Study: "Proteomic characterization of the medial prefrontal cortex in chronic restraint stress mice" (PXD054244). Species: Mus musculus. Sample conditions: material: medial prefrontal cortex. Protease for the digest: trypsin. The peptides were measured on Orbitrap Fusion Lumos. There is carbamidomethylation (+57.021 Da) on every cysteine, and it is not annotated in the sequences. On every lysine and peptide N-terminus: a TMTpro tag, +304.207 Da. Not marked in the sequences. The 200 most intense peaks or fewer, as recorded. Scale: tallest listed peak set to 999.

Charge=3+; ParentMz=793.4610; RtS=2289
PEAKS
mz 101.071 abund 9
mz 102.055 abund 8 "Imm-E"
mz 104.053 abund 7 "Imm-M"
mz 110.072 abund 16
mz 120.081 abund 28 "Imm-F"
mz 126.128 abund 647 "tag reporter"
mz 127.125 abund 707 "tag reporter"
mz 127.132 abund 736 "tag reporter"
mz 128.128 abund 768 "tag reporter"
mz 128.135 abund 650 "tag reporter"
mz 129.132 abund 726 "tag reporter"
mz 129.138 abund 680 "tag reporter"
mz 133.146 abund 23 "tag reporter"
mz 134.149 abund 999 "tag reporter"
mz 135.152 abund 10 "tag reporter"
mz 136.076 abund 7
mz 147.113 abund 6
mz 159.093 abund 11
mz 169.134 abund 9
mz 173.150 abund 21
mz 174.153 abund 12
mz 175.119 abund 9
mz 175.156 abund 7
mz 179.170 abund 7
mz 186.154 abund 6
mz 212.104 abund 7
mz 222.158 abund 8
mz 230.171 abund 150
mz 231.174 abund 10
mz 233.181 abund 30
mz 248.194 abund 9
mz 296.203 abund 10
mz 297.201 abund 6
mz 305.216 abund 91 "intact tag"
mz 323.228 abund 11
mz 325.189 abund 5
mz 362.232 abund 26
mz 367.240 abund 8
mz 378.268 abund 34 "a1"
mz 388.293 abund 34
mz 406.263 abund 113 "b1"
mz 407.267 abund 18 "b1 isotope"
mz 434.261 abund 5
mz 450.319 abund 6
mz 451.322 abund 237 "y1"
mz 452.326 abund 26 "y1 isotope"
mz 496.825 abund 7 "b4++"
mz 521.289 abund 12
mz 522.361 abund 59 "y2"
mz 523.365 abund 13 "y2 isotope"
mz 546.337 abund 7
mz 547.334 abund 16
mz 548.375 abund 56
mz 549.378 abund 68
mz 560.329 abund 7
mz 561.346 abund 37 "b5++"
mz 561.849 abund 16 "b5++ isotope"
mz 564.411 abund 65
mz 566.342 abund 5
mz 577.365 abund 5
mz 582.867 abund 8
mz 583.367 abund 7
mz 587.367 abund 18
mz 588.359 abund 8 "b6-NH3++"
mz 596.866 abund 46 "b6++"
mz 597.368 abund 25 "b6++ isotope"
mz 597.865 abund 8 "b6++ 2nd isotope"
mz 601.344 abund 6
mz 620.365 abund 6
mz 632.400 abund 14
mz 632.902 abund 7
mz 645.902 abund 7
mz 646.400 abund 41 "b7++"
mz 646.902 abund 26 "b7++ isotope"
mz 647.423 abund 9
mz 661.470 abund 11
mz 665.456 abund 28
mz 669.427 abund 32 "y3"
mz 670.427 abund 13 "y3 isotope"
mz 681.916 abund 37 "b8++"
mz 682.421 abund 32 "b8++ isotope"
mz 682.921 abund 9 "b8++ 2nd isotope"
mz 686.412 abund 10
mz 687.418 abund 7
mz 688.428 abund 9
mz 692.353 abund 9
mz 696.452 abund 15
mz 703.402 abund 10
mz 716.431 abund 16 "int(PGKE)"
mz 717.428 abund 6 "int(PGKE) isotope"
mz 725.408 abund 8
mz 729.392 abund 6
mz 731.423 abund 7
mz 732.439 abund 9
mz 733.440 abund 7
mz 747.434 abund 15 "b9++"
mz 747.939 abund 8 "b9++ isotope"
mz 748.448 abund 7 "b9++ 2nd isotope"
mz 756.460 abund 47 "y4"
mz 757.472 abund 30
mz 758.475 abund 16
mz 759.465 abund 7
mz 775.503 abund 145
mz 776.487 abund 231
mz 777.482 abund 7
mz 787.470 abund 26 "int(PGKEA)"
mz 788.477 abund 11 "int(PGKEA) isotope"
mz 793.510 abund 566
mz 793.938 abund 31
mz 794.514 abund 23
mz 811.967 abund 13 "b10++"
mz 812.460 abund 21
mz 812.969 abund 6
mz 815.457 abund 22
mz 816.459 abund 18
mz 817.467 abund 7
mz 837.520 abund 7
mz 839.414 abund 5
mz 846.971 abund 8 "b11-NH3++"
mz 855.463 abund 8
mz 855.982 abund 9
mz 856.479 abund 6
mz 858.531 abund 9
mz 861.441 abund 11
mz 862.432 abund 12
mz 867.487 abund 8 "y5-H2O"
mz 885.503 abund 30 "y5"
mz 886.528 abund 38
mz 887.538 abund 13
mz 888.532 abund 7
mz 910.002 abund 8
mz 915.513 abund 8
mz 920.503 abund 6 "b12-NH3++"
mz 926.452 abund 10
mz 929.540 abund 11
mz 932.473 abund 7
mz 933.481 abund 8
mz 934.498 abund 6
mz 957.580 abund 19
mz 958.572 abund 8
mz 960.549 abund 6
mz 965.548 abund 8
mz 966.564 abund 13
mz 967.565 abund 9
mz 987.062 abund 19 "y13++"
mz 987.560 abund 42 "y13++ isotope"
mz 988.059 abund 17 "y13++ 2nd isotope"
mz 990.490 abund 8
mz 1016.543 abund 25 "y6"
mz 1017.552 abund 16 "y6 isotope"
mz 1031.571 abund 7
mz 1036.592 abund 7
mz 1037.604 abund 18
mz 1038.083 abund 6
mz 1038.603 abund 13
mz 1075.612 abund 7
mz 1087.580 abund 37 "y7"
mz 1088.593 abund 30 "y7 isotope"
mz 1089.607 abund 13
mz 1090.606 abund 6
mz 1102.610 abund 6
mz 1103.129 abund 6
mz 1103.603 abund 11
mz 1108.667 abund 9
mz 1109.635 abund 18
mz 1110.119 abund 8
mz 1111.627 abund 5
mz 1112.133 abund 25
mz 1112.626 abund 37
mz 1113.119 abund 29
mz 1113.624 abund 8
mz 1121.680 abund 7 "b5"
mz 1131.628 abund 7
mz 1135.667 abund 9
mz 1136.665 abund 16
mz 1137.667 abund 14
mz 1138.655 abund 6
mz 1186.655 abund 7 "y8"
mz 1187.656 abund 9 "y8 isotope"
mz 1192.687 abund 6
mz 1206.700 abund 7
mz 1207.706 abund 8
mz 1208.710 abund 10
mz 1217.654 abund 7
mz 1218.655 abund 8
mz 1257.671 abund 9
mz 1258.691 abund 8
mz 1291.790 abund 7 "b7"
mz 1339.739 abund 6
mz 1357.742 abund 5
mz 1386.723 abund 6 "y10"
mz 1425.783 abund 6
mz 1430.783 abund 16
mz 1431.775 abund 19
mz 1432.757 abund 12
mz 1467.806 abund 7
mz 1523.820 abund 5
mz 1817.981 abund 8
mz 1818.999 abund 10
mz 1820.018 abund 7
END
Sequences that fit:
1. TPGKEAVAMESFAK (confidence 99%)
Modifications: only the fixed ones
Formula: C88[13C]21H179N19[15N]6O30S
Precursor error: +4.8 ppm
Intensity explained: 73%
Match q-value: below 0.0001
Protein match: T-complex protein 1 subunit beta (Cct2, P80314)
Position in protein: 428-441
Precursor neutral mass: 2377.361 Da